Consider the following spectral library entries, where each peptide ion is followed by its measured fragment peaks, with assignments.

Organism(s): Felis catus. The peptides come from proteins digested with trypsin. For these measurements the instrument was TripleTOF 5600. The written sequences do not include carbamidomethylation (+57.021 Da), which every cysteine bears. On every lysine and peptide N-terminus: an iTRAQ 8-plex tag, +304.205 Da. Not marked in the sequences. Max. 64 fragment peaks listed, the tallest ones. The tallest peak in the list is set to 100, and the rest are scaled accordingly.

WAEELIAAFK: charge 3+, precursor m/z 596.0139
141.095 26
143.111 42
159.092 37 immonium W
199.133 89
211.148 26
215.119 21
219.200 28
221.202 28
256.269 22
305.212 43
313.203 26
342.216 21
376.261 63
418.294 43
420.280 17
436.278 21
451.301 63
451.320 58 y1
463.294 21 a1
473.273 17
475.323 33
491.286 52 b1
501.311 17
513.301 17
522.355 21
531.378 21
535.321 17
547.349 17
562.319 47 b2
567.306 32
598.378 33 y2
604.365 70
621.409 25
636.377 17
680.411 32
691.360 33 b3
701.408 21
704.433 21
740.460 37 y4
792.416 32
819.398 26
820.402 100 b4
820.477 28
848.480 28
853.537 22 y5
905.498 26
908.495 42
922.513 16
933.466 26
933.517 52
934.497 21
1042.559 17
1046.553 16 b6
1050.669 12
1051.576 17
1173.574 16
1244.618 21
Confidence: 0.99

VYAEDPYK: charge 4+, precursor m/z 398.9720
136.075 100 immonium Y
139.087 18
141.096 16
143.104 19
147.109 14
149.112 13
153.108 36
157.101 16
158.081 10
158.094 11
159.099 14
160.092 10
161.111 13
162.092 20
163.097 24
163.108 13
163.116 10
173.092 9
175.122 15
185.082 11
188.149 9
201.185 25
203.185 22
205.100 9
205.188 27
207.113 25
215.121 9
219.193 19
221.195 13
223.197 12
232.144 9
235.107 17
304.228 10
305.209 18 tag ion
316.111 6
323.193 20
362.178 9
376.276 6
379.209 18
390.305 8
404.256 9
404.273 26
404.288 27
418.281 8
418.308 20
434.251 7
451.297 19
451.317 35 y1
475.226 8
492.291 32
540.330 9
567.305 10
567.343 14 b2
578.325 8
614.385 12 y2
634.390 9
636.402 18
638.380 10 b3
648.365 10
650.389 22
652.397 10
654.409 8
796.499 57
882.446 8 b5
Confidence: 0.99